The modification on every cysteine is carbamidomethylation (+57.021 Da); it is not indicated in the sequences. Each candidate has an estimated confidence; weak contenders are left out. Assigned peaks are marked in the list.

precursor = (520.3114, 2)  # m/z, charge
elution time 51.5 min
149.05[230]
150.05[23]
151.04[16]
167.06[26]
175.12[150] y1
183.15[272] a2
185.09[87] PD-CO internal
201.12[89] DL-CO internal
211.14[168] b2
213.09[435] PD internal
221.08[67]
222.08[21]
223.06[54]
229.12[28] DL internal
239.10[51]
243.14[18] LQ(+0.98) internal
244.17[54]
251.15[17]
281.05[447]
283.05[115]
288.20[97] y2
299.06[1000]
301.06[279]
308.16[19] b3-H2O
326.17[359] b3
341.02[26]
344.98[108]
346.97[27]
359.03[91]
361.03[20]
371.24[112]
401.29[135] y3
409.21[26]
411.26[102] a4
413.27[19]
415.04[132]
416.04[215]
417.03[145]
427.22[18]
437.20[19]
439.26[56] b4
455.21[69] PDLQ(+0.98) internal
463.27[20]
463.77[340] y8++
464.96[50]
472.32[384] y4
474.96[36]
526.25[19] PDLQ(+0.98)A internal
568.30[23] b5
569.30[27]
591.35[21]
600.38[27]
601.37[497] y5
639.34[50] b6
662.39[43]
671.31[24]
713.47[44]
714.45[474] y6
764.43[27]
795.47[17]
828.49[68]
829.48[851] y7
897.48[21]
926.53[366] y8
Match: LPDLQ(+0.98)AILR
Confidence in the match: 99%
PTMs: deamidation on Q5; Precursor mass error: +0.9 ppm; From protein: NCK-interacting protein with SH3 domain (NCKIPSD, Q9NZQ3); Residues: 680-688; Organism: Homo sapiens; Neutral mass: 1038.608 Da; Order not shown by the fragments: none

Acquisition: Species: Homo sapiens. Digestion enzyme: trypsin. Tandem mass spectra were obtained by HCD.